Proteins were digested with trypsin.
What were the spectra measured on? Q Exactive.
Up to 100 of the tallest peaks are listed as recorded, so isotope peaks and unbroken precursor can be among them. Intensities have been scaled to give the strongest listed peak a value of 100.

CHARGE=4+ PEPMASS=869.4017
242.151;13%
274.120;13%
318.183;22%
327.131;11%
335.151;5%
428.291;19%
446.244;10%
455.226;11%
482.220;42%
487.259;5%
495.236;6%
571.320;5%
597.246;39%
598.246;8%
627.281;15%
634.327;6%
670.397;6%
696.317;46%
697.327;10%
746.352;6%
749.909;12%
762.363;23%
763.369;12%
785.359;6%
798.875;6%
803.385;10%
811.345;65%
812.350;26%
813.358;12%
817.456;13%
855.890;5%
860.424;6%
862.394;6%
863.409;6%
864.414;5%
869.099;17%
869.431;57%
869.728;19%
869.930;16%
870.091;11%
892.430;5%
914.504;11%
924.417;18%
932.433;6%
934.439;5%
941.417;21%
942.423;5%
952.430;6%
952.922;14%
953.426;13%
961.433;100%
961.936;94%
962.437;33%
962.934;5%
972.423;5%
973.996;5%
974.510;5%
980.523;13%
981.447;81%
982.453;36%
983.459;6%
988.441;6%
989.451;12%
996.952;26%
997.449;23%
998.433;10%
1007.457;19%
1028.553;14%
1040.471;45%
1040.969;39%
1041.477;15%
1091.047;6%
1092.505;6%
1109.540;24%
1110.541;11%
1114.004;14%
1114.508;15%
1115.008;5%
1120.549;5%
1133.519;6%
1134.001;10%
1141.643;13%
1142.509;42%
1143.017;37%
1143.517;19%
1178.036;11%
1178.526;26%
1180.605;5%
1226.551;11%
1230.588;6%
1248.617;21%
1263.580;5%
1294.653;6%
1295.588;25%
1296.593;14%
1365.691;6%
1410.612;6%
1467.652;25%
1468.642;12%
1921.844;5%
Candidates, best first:
  GFLQC[+57.0215]GVSTGLAGFSAPNDKGDWQGLDVDFC[+57.0215]R (confidence 99%)
Elemental formula: C151H224N42O49S2 | Calculated mass: 3473.5769 Da | Precursor error: +0.2 ppm | Share of listed intensity explained: 71% | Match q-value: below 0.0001 | Observed mass: 3473.578 Da
Peak assignments: 335.15 is y2, 482.22 is y3, 597.25 is y4, 696.32 is y5, 811.35 is y6, 924.42 is y7, 981.45 is y8, 1295.59 is y10, 1410.61 is y11, 1467.65 is y12, 855.89 is y14^2, 1921.84 is y16, 961.43 is y16^2, 996.95 is y17^2, 1040.47 is y18^2, 1114.00 is y19^2, 1142.51 is y20^2, 1178.04 is y21^2, 318.18 is b3, 446.24 is b4, 762.36 is b7, 1007.46 is b10, 1120.55 is b11, 1248.62 is b13, 952.43 is y16-H2O^2, 952.92 is y16-NH3^2, 988.44 is y17-NH3^2, 1133.52 is y20-H2O^2, 1134.00 is y20-NH3^2, 932.43 is b9-H2O, 989.45 is b10-H2O, 1230.59 is b13-H2O, 242.15 is int(LQ), 327.13 is int(PND), 455.23 is int(PNDK), 598.25 is y4 iso1, 763.37 is b7 iso1, 812.35 is y6 iso1, 813.36 is y6 iso2, 953.43 is y16-NH3^2 iso1, 961.94 is y16^2 iso1, 962.44 is y16^2 iso2, 962.93 is y16^2 iso3, 982.45 is y8 iso1, 983.46 is y8 iso2, 997.45 is y17^2 iso1, 1040.97 is y18^2 iso1, 1041.48 is y18^2 iso2, 1114.51 is y19^2 iso1, 1115.01 is y19^2 iso2, 1143.02 is y20^2 iso1, 1143.52 is y20^2 iso2, 1296.59 is y10 iso1, 1468.64 is y12 iso1